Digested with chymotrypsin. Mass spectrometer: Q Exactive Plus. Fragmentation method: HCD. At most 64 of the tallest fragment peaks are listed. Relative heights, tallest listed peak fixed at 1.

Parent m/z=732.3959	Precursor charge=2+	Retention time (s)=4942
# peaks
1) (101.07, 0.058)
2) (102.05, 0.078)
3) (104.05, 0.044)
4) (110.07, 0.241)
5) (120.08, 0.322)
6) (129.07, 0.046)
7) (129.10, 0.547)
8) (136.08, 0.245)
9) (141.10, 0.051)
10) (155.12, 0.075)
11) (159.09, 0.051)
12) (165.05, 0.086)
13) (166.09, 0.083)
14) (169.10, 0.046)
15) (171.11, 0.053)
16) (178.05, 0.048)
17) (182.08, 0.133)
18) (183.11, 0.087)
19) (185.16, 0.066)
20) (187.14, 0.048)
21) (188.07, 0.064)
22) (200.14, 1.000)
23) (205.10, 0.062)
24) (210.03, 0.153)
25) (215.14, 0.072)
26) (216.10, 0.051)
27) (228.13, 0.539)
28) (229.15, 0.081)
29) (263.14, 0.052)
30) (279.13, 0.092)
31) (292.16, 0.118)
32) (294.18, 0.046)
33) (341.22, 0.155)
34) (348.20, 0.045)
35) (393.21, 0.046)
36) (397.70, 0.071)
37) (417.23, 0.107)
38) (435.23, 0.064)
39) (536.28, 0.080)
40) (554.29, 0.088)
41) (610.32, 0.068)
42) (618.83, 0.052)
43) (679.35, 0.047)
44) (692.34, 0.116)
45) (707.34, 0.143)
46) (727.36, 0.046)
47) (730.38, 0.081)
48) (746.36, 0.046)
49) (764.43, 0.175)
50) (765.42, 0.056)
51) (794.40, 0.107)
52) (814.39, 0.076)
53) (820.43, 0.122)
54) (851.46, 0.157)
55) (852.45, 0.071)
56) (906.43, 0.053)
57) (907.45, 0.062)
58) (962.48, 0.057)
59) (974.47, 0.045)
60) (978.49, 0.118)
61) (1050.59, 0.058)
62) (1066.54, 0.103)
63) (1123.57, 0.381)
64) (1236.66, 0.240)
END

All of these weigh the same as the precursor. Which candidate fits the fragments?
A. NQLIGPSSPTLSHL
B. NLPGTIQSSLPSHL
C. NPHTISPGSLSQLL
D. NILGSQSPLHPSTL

Which one? D, NILGSQSPLHPSTL. The number of matched b and y ions is 0 for A, 3 for B, 0 for C and 10 for D.

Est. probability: 0.99
Explained peaks: imm Q at 101.07; imm H at 110.07; internal LG at 171.11; a2 at 200.14; y2-H2O at 215.14; internal SQ at 216.10; b2 at 228.13; b3 at 341.22; internal PLH at 348.20; y4 at 417.23; internal SPLH at 435.23; y5-H2O at 536.28; y5 at 554.29; y12-NH3^2 at 610.32; y12^2 at 618.83; y7 at 764.43; y8 at 851.46; y10 at 1066.54; y11 at 1123.57; y12 at 1236.66